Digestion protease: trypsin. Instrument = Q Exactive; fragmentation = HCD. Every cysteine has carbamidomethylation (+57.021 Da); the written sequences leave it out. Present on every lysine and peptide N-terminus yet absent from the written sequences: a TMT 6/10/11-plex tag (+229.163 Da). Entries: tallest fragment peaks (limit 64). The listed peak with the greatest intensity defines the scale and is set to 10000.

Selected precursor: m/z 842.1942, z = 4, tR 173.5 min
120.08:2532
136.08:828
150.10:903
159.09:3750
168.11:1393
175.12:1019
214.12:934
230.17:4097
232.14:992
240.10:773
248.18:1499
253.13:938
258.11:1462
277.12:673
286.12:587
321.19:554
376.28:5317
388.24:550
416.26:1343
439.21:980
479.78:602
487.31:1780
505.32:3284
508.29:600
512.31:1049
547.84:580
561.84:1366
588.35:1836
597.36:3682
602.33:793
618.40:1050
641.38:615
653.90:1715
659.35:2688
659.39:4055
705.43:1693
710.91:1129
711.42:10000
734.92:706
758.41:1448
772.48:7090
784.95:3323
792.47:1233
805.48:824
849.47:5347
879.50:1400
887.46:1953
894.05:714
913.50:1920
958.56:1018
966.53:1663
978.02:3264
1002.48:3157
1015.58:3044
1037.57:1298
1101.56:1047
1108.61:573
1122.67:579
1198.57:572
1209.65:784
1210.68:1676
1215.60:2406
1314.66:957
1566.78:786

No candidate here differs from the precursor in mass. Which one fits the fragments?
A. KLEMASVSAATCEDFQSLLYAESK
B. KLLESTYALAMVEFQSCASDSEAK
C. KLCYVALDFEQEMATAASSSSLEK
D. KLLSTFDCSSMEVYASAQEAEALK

Option: C; peptide: KLCYVALDFEQEMATAASSSSLEK. Compare the matched b and y ions: 1 for A, 1 for B, 20 for C and 1 for D.

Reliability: confident
Ion assignments:
* 120.08 = imm F
* 136.08 = imm Y
* 230.17 = tag ion
* 240.10 = int EQ-H2O
* 258.11 = int EQ
* 277.12 = int FE
* 376.28 = y1
* 487.31 = y2-H2O
* 505.32 = y2
* 512.31 = b4++
* 561.84 = b5++
* 588.35 = b6-H2O++
* 597.36 = b6++
* 618.40 = y3
* 653.90 = b7++
* 705.43 = y4
* 711.42 = b8++
* 784.95 = b9++
* 792.47 = y5
* 849.47 = b10++
* 879.50 = y6
* 913.50 = b11++
* 966.53 = y7
* 978.02 = b12++
* 1037.57 = y8
* 1108.61 = y9
* 1122.67 = b5
* 1209.65 = y10